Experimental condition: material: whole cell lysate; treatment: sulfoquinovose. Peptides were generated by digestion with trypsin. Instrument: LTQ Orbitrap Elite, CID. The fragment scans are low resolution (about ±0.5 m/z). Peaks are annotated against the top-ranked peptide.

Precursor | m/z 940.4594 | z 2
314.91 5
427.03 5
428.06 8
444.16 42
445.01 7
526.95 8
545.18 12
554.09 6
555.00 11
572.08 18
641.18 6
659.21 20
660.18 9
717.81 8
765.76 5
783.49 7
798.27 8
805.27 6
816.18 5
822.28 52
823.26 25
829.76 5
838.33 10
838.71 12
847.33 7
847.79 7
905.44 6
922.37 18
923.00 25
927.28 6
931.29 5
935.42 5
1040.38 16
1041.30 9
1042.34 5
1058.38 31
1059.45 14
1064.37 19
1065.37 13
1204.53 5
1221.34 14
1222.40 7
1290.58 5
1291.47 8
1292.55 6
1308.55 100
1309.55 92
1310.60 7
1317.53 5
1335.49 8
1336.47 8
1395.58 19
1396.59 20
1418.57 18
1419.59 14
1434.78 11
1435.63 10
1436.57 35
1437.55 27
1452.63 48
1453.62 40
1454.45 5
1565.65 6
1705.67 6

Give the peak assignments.
444.16 y4, 545.18 y5, 659.21 y6, 822.28 y7, 935.42 y8, 1064.37 y9, 1308.55 y11, 1395.58 y12, 1452.63 y13, 1565.65 y14, 783.49 y14 2+, 847.33 y15 2+, 314.91 b3, 428.06 b4, 572.08 b6, 816.18 b8, 1058.38 b10, 1221.34 b11, 1335.49 b12, 1436.57 b13, 1705.67 b16, 427.03 y4-NH3, 805.27 y7-NH3, 1290.58 y11-H2O, 1291.47 y11-NH3, 717.81 y13-H2O 2+, 838.33 y15-H2O 2+, 554.09 b6-H2O, 555.00 b6-NH3, 798.27 b8-H2O, 927.28 b9-H2O, 1040.38 b10-H2O, 1204.53 b11-NH3, 1317.53 b12-H2O, 1418.57 b13-H2O, 931.29 parent-H2O 2+, 445.01 y4 isotope, 660.18 y6 isotope, 823.26 y7 isotope, 1041.30 b10-H2O isotope, 1059.45 b10 isotope, 1065.37 y9 isotope, 1222.40 b11 isotope, 1292.55 y11-NH3 isotope, 1309.55 y11 isotope, 1336.47 b12 isotope, 1396.59 y12 isotope, 1419.59 b13-H2O isotope, 1437.55 b13 isotope, 1453.62 y13 isotope

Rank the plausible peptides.
ADQIGSPFEIYNTPATR - confident, 99%

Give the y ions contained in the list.
y4, y5, y6, y7, y8, y9, y11, y12, y13, y14 and y15.

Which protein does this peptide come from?
Spermidine/putrescine ABC transporter ATP-binding protein (A4U53_14825, A0A179BX37, Rhizobium leguminosarum), residues 212 to 228 (other genes whose proteins hold it: 18).

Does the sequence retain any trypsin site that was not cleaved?
It has none.

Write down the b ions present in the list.
b3, b4, b6, b8, b10, b11, b12, b13 and b16.